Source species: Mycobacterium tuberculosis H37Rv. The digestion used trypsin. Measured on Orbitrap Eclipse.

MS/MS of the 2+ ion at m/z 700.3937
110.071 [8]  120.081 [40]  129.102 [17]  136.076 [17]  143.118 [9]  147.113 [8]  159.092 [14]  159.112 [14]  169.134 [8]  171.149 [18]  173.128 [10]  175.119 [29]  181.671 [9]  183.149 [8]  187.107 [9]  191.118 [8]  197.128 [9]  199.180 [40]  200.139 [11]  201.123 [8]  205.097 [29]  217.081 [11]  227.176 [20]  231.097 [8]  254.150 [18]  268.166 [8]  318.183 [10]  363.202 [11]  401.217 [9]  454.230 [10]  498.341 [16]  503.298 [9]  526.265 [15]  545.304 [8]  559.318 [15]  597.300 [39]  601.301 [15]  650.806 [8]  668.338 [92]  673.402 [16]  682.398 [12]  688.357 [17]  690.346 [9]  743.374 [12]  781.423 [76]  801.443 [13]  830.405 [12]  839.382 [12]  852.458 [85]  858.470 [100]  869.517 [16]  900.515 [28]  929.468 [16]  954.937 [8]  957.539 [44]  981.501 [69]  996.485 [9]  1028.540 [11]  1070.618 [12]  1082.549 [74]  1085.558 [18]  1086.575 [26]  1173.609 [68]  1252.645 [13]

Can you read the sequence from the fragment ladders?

In neutral form, the 2+ precursor at m/z 700.3937 has a mass of 1398.773 Da.

y series, C-terminal end first, starting from the mass of water plus a proton (19.018):
y1 175.119: +156.101 = R
y 559.318: +384.199 = an unassigned stretch
y 688.357: +129.039 = E
y 801.443: +113.086 = L/I
y 858.470: +57.027 = G
y 957.539: +99.069 = V
y 1086.575: +129.036 = E
y 1173.609: +87.034 = S
End of the y ladder to MH+: 226.17 = tentatively L/I + L/I

Combined: [226.17]SEVGLE[384.199]R. These steps give only the mass of each gap. Mass does not tell L from I, so L stands for either.

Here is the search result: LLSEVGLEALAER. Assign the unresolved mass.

226.17: LL, 226.168 by calculation
384.199: ALAE, 384.201 by calculation
Peptide mass: 1398.772 Da (calculated).

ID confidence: confident, 99%
Fragment annotation: y1 = 175.119 | a2 = 199.180 | b2 = 227.176 | y5 = 559.318 | y6 = 688.357 | y7 = 801.443 | y8 = 858.470 | y9 = 957.539 | y10 = 1086.575 | y11 = 1173.609
Another precursor seems to contribute: SVVTGRDDVVGIDSSIILPR/3 at m/z 700.06, with b2 = 187.107 | y4 = 498.341 | y8 = 900.515 | b9 = 929.468 | b10 = 1028.540 | y10 = 1070.618 | b11 = 1085.558